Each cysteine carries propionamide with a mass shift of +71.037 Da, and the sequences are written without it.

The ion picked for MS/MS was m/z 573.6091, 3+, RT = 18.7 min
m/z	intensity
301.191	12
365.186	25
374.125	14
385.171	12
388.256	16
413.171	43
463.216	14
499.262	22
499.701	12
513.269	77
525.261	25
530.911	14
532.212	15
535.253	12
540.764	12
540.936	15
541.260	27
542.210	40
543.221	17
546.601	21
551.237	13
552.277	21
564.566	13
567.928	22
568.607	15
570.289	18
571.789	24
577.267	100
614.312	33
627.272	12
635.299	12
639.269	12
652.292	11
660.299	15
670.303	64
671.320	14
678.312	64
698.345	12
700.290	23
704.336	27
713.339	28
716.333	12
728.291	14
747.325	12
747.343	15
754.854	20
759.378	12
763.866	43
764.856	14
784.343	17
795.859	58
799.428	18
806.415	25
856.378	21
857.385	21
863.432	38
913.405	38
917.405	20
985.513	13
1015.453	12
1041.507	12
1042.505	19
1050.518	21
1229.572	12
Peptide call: KPAEDEWGKTPDAM[Oxidation]K, very high
Mods: oxidation on M14
Molecular formula: C74H115N19O26S
Theoretical neutral mass: 1717.7981 Da
Error: +4.3 ppm
Matched intensity: 63%
Species: Homo sapiens
Neutral mass: 1717.805 Da
Order taken from the database: A3-D5, P11-D12, M14-K15
Annotation:
301.191	12	unknown
365.186	25	y3
374.125	14	unknown
385.171	12	internal TPDA
388.256	16	unknown
413.171	43	unknown
463.216	14	unknown
499.262	22	unknown
499.701	12	unknown
513.269	77	a5
525.261	25	y9 2+
530.911	14	y14 3+
532.212	15	unknown
535.253	12	unknown
540.764	12	unknown
540.936	15	unknown
541.260	27	b5
542.210	40	internal PAEDE
543.221	17	unknown
546.601	21	unknown
551.237	13	unknown
552.277	21	precursor-CH4SO 3+
564.566	13	unknown
567.928	22	precursor-NH3 3+
568.607	15	unknown
570.289	18	unknown
571.789	24	b10 2+
577.267	100	y5
614.312	33	y6-CH4SO
627.272	12	unknown
635.299	12	unknown
639.269	12	unknown
652.292	11	b6-H2O
660.299	15	y6-H2O
670.303	64	b6
671.320	14	unknown
678.312	64	y6
698.345	12	unknown
700.290	23	unknown
704.336	27	b13-H2O 2+
713.339	28	b13 2+
716.333	12	unknown
728.291	14	internal PAEDEW
747.325	12	y13 2+
747.343	15	unknown
754.854	20	unknown
759.378	12	unknown
763.866	43	y14-CH4SO 2+
764.856	14	unknown
784.343	17	unknown
795.859	58	y14 2+
799.428	18	y8-CH4SO
806.415	25	y7
856.378	21	b7
857.385	21	b7 13C
863.432	38	y8
913.405	38	b8
917.405	20	unknown
985.513	13	y9-CH4SO
1015.453	12	unknown
1041.507	12	b9
1042.505	19	unknown
1050.518	21	unknown
1229.572	12	unknown

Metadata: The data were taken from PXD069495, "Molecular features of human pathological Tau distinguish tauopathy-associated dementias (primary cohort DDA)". Derived from Homo sapiens. Conditions of this sample: material: cerebral cortex; clinical group: Alzheimer disease; extract: sarkosyl-insoluble fraction. Protease: trypsin. Mass spectrometer: timsTOF Pro.